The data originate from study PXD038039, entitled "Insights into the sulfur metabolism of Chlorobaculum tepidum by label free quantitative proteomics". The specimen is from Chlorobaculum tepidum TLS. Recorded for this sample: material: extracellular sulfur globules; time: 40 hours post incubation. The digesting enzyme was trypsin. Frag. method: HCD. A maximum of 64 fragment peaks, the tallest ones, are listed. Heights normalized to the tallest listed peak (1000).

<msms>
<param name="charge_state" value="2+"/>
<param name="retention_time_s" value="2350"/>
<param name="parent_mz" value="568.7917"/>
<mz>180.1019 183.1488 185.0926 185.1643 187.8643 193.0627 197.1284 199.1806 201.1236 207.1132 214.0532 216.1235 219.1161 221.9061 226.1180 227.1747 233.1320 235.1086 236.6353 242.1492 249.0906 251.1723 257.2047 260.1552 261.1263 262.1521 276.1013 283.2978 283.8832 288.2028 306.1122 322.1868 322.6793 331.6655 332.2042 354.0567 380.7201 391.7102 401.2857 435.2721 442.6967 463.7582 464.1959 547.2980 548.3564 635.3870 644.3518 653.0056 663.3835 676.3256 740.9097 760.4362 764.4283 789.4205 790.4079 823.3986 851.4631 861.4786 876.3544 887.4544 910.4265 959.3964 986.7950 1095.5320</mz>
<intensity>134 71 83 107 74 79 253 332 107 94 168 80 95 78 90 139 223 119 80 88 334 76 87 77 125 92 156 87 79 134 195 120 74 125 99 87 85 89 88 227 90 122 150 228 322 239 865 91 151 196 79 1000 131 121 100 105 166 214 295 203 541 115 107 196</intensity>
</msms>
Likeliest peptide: GAM[Oxidation]TPDFIIR (high)
PTMs: oxidation on M3
Formula: C50H81N13O15S
Error: -0.6 ppm
Bond coverage: 6 of 9
What each peak is: 760.4362 -> y6 | 548.3564 -> y4 | 861.4786 -> y7 | 276.1013 -> b3 | 663.3835 -> y5 | 288.2028 -> y2 | 401.2857 -> y3 | 380.7201 -> y6²⁺